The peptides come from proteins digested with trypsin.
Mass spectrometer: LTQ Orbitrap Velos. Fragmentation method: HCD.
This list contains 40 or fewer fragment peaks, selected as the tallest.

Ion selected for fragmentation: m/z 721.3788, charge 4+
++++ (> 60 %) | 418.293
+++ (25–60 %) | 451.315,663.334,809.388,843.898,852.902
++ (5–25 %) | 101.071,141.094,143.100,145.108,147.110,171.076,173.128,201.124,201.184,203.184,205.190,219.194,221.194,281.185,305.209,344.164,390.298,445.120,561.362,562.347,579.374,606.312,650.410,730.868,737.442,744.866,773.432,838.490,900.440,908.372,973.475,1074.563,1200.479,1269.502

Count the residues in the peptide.
Residues: 20.

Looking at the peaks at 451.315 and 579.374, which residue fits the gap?
Measured gap 128.059 versus residue mass 128.059: a match to glutamine (Q).

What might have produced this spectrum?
{"[iTRAQ8plex]-IPEEVSDHNYESIQVTSAQK[iTRAQ8plex]": "99%"}

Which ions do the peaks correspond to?
101.071	Q immonium
173.128	int. SI-CO
201.124	int. SI
305.209	tag ion
390.298	a1+
418.293	b1+
451.315	y1+
561.362	y2-H2O+
562.347	y2-NH3+
579.374	y2+
606.312	b8++
650.410	y3+
663.334	b9++
737.442	y4+
744.866	b10++
773.432	b4+
809.388	b11++
838.490	y5+
843.898	b12-H2O++
852.902	b12++
900.440	b13-H2O++
973.475	b14++
1074.563	b7+